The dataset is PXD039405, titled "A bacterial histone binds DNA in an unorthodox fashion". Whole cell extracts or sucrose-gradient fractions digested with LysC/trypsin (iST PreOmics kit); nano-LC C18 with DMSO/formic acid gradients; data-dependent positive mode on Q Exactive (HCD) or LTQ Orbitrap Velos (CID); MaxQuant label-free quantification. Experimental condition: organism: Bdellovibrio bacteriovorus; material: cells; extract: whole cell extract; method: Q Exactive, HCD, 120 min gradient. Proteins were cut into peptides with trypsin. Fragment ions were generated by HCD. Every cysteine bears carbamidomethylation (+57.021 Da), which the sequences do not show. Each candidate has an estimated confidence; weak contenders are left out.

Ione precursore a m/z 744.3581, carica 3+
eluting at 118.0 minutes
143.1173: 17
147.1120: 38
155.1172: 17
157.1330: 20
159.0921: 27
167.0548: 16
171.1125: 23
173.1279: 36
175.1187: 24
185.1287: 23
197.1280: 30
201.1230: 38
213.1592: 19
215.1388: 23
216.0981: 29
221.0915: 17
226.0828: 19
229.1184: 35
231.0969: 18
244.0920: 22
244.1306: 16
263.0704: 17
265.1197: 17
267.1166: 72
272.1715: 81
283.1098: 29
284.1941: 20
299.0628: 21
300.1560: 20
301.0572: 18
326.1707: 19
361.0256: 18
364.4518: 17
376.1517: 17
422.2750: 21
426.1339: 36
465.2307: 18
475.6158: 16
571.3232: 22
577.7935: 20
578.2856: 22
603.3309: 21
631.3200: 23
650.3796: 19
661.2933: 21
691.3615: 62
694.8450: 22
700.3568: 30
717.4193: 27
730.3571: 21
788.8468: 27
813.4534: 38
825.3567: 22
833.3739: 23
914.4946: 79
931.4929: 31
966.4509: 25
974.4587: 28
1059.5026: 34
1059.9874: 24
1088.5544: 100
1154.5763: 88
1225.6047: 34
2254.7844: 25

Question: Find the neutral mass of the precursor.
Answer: First m/z − 1.00728, then × 3: 2230.052 Da.

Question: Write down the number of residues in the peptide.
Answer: Number of residues: 19.

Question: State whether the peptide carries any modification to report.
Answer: No modification to report.

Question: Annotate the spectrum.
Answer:
y10 1088.5544
y2 272.1715
y8 914.4946
y7 813.4534
y11 1225.6047
y18++ 1059.5026
y6 700.3568
y16++ 974.4587
imm. W 159.0921
y1 175.1187
b2 171.1125
y12++ 694.8450
y5 571.3232
b3 284.1941
internal GIE 300.1560
a2 143.1173

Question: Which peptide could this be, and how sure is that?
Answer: IGIEEDWYHSSTIEGIEPR (99%)